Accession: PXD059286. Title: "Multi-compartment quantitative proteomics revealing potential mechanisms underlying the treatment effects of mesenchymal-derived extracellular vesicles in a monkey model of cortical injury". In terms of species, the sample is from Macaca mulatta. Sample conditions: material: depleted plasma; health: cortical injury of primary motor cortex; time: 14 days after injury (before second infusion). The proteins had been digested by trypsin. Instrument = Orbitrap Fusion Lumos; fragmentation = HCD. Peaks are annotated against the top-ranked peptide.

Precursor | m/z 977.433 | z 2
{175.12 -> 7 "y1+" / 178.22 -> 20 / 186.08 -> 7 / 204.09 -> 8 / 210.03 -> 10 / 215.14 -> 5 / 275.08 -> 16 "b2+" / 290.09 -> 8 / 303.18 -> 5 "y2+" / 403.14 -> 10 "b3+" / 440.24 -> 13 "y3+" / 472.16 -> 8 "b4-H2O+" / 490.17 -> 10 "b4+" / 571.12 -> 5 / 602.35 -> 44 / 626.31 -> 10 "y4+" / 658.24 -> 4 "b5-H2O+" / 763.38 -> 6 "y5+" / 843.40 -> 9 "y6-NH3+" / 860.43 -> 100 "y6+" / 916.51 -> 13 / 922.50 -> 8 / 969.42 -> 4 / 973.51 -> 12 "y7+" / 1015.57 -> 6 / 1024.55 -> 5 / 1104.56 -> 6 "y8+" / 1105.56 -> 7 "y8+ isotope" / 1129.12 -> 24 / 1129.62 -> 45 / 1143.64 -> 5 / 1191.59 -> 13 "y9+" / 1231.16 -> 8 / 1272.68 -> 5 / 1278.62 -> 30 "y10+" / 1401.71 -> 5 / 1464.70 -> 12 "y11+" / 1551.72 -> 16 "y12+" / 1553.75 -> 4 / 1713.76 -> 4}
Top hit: NC[+57.0215]QSWSSMIPHWHQR
Confidence: 99%
Modifications: carbamidomethylation on C2 | Intensity explained: 55% | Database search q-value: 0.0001 | Observed mass: 1952.851 Da | Residues the ladder does not order: N1-C2